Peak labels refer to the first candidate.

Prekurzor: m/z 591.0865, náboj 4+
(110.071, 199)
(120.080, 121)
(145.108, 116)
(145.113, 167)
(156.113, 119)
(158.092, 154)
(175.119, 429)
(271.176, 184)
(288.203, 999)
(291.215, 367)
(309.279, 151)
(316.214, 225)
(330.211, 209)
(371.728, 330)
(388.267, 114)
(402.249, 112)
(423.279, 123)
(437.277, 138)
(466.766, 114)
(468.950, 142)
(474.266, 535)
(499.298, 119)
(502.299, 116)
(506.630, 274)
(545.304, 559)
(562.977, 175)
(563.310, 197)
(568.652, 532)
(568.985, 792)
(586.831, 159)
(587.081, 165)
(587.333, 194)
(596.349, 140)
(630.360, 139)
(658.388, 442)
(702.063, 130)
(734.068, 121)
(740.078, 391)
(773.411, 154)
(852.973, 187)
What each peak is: y1 = 175.119, y2 = 288.203, y4 = 474.266, y5 = 545.304, y6 = 658.388, y7 = 773.411, b3++ = 330.211, b5++ = 437.277, b9+++ = 506.630, b11+++ = 568.652, y1-NH3 = 158.092, y2-NH3 = 271.176, b4-H2O++ = 371.728, p-NH3++++ = 586.831, internal EK[+144.1021] = 402.249, intact tag = 145.108, b11+++ isotope = 568.985, p-NH3++++ isotope = 587.081, p-NH3++++ 2nd isotope = 587.333
Candidate sequences: {"[+144.1021]-NK[+144.1021]QTLEK[+144.1021]ENADLAGELR": "90%"}
Cleavages seen: 9 of 16
Measured neutral mass: 2360.317 Da
Stretches of unproven order: N1-Q3, T4-L5, E6-N9, G14-E15

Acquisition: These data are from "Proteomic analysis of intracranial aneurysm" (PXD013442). The sample was prepared from Homo sapiens. The sample: material: brain vessel tissue; groups in itraq mix: control and three intracranial aneurysm subgroups (pooled). Proteins were cut into peptides with trypsin. Measured on LTQ Orbitrap (HCD).